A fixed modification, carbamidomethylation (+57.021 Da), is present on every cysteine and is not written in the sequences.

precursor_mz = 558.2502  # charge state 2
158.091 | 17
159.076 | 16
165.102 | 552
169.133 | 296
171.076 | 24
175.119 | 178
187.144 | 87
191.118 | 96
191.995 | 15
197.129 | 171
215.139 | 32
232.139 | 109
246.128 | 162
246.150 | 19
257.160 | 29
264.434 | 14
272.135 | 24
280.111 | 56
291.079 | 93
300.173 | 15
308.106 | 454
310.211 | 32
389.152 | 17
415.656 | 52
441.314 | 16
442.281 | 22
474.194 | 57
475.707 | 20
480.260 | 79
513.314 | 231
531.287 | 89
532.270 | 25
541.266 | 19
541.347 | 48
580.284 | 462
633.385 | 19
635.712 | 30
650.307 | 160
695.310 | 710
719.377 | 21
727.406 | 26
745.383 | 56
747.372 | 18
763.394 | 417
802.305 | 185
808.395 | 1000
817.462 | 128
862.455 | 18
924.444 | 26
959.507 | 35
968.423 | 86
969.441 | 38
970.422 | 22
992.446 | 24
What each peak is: 158.091 -> y1-NH3, 175.119 -> y1, 272.135 -> y2-NH3, 280.111 -> a2, 308.106 -> b2, 475.707 -> y7-H2O 2+, 580.284 -> y4, 695.310 -> y5, 808.395 -> y6, 968.423 -> y7
Best hit: FCIDYQNR
Confidence: firm, 99%
PTMs: only the fixed ones
Molecular formula: C48H70N14O15S
Monoisotopic mass: 1114.4866 Da
Error: -0.7 ppm
Explained intensity: 45%
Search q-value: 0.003
From protein: C3H1-type domain-containing protein (CELE_Y53G8AR.9, Q9N3F7)
Organism: Caenorhabditis elegans
Observed mass: 1114.486 Da
Termini: one end was not made by the enzyme
Residues whose order the peaks leave open: Y5-N7

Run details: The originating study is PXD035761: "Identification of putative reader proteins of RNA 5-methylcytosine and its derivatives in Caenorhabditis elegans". The origin of the sample is Caenorhabditis elegans. Recorded for this sample: material: whole worm lysate, RNA bait pulldown; time: gravid adult; medium: NGM plates with E. coli HB101. The digest was prepared with trypsin. The measurements were made on Q Exactive. Fragment m/z values are singly charged equivalents where a charge could be assigned, and as recorded otherwise.